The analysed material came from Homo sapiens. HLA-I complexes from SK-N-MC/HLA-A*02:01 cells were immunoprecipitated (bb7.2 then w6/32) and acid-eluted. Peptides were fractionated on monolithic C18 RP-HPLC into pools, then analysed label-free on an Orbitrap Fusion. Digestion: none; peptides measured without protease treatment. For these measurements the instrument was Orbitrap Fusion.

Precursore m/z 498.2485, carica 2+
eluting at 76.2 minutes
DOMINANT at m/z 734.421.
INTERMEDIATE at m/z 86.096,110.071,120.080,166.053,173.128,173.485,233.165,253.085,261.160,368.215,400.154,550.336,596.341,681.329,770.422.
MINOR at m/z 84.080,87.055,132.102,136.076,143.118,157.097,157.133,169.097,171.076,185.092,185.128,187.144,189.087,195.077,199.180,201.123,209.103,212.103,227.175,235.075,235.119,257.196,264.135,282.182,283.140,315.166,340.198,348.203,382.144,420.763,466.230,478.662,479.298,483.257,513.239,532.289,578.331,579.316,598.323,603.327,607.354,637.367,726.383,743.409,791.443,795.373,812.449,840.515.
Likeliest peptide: SLNPALFSM(+15.99)
Assignment confidence: 0.99
Runners-up: none close
PTMs: oxidation on M9
Calculated monoisotopic mass: 994.4794 Da
Precursor error: +3.1 ppm
Intensity explained: 43%
Cleavages seen: 6 of 8
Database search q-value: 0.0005
Neutral mass: 994.482 Da
Order not shown by the fragments: S1-L2, P4-A5
Annotation: y1 +M(+15.99) 166.053, y2 +S 253.085, y3 +F 400.154, y4 +L 513.239, y6 +PA 681.329, y7 +N 795.373, b2 +SL 201.123, b3 +N 315.166, b5 +PA 483.257, b6 +L 596.341, b7 +F 743.409, y2-CH4SO 189.087, y2-H2O 235.075, y3-H2O 382.144, b5-NH3 466.230, b6-H2O 578.331, b6-NH3 579.316, b7-NH3 726.383, a2 173.128, internal PAL 282.182, internal NPA 283.140, L/I immonium 86.096, N immonium 87.055, F immonium 120.080